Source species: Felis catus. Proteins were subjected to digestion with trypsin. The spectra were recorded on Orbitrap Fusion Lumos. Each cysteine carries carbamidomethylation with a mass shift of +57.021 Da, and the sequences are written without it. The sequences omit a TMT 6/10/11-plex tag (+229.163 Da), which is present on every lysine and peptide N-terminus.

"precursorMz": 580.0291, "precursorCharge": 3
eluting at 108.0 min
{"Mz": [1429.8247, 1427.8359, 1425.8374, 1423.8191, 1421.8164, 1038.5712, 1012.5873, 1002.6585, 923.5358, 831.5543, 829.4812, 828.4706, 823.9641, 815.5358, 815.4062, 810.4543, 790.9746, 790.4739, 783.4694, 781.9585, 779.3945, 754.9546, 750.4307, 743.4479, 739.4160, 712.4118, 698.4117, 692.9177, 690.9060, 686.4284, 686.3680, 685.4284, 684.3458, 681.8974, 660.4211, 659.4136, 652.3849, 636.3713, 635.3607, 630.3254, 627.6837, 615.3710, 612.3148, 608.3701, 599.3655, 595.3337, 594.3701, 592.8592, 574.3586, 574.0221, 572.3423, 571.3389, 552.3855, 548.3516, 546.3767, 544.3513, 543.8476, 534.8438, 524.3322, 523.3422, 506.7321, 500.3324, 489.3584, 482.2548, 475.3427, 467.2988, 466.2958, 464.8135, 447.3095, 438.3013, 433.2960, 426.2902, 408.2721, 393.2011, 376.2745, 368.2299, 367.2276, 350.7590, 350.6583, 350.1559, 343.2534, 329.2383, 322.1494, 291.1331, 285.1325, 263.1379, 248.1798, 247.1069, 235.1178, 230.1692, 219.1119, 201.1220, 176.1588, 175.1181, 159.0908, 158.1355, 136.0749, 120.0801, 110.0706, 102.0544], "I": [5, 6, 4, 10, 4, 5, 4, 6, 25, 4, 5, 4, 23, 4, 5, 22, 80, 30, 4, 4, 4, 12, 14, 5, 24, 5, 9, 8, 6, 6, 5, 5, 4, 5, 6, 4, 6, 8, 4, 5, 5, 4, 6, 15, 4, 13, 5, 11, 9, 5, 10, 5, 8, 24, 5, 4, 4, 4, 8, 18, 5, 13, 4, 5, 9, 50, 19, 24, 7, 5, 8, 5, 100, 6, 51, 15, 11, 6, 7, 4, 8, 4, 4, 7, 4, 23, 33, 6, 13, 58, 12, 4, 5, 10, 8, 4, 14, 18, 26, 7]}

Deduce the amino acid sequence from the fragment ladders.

For the precursor at m/z 580.0291 in charge state 3+, the neutral mass is 1737.065 Da.

y ions, from the C-terminus, starting at water plus a proton (19.018):
y1 376.2745: +357.2567 = K(+229.16)
y2 523.3422: +147.0677 = F
y3 652.3849: +129.0427 = E
y4 739.4160: +87.0311 = S
y5 810.4543: +71.0383 = A
y6 923.5358: +113.0815 = L/I
y7 1038.5712: +115.0354 = D
Intact peptide (MH+) less the final y ion: 699.50 = perhaps K(+229.16) + L/I, after taking off the terminal +229.16 (order unknown)

Reading the b ions from the N-terminus, with a proton (1.007) as the start:
b1 343.2534: +342.2461 = L/I with the terminal +229.16
b3 815.5358: +472.2824 = perhaps D + K(+229.16) (order unknown)

Joining the ladders at b 343.2534 and y 1038.5712: 357.26 = K(+229.16)

The matching sequence is LKDIASEFK, which has a calculated mass of 1737.065 Da. The steps do not tell L from I, so the letters chosen there are not shown by the ladders.

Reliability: 99%
Fragment ions: Imm-E 102.0544 | Imm-F 120.0801 | whole tag 230.1692 | b1 343.2534 | b2(2+) 350.7590 | y1 376.2745 | b3(2+) 408.2721 | b4(2+) 464.8135 | b5(2+) 500.3324 | y2 523.3422 | b6-H2O(2+) 534.8438 | b6(2+) 543.8476 | b6(2+) 13C 544.3513 | parent-H2O(3+) 574.0221 | parent-H2O(3+) 13C 574.3586 | b7-H2O(2+) 599.3655 | b7(2+) 608.3701 | y3-NH3 635.3607 | y3 652.3849 | b8(2+) 681.8974 | y8(2+) 698.4117 | y4 739.4160 | y5 810.4543 | b3 815.5358 | y6 923.5358 | y7 1038.5712